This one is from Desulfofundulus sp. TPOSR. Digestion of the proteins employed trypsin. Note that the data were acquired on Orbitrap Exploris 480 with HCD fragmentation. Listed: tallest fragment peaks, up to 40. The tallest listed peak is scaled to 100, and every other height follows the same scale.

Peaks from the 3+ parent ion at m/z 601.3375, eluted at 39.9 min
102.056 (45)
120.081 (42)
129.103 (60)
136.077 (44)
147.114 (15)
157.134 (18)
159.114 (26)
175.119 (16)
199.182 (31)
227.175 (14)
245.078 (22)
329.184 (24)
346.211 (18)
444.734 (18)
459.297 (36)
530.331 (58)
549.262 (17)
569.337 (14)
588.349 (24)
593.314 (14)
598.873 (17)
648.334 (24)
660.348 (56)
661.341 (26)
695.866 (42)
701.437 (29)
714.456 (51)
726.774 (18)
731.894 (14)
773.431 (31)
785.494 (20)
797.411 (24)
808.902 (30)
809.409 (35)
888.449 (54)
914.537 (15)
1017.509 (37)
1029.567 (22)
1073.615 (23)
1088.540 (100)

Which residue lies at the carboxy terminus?
The residue is lysine (K).

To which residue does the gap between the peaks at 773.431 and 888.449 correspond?
Gap: 115.018 | Match: aspartate (D) | Residue mass: 115.027

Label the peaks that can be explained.
147.114,y1 +K
346.211,y3 +QA
459.297,y4 +L
530.331,y5 +A
714.456,y7 +IA
785.494,y8 +A
914.537,y9 +E
1029.567,y10 +D
660.348,b5
773.431,b6 +L
888.449,b7 +D
444.734,b7²⁺
1017.509,b8 +E
1088.540,b9 +A
129.103,y1-H2O
329.184,y3-NH3
245.078,int DE
102.056,E immonium
120.081,F immonium

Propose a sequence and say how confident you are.
FRVEQLDEAIAALQAK
How sure: near certain

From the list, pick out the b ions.
b5, b6, b7, b8 and b9.

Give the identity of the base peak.
m/z 1088.540: b9, the first 9 residues (FRVEQLDEA), charge 1+.